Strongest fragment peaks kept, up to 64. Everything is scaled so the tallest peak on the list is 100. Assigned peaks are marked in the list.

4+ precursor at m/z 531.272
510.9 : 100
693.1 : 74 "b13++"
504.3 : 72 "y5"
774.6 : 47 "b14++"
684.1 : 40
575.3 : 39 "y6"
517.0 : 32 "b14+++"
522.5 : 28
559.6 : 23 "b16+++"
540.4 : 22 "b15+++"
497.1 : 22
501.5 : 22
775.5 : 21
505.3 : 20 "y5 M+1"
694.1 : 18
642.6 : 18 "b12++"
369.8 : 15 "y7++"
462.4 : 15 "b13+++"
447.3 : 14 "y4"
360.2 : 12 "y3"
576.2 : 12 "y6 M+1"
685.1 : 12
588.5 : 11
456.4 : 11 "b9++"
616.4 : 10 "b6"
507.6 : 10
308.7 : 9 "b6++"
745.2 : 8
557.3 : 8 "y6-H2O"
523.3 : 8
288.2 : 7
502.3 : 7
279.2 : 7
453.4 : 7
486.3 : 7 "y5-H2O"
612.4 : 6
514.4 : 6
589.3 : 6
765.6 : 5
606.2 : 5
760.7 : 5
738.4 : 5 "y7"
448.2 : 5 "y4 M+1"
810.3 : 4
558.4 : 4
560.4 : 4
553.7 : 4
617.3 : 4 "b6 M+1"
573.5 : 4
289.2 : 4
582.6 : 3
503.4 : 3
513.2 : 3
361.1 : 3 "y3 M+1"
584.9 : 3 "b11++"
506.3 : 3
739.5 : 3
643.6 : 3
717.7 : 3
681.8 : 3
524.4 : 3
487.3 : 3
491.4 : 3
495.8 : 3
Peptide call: GPKPHVPVVAWDTYAGSANR - 99%
Molecular formula: C96H144N28O27
Matched intensity: 53%
From protein: Methanethiol oxidase (CHLRE_13g585000v5, A0A2K3D0M7)
Protein's organism: Chlamydomonas reinhardtii
Neutral mass: 2121.059 Da
Order not fixed by the main ion series: G1-V6, P7-V9, A10-W11, A18-R20

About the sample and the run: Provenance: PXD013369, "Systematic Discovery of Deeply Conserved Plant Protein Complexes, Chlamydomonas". Taxonomy: Chlamydomonas reinhardtii. Sample conditions: run type: fraction series; strain: UTEX 2337 (cell wall-less); material: whole cells; extract: nuclear extract (CelLytic PN kit); method: size exclusion fractionation (BioSep-SEC-s4000), Orbitrap Fusion; fraction: 34. Peptides were generated by digestion with trypsin. Fragment masses are of low resolution, good to about 0.5 m/z.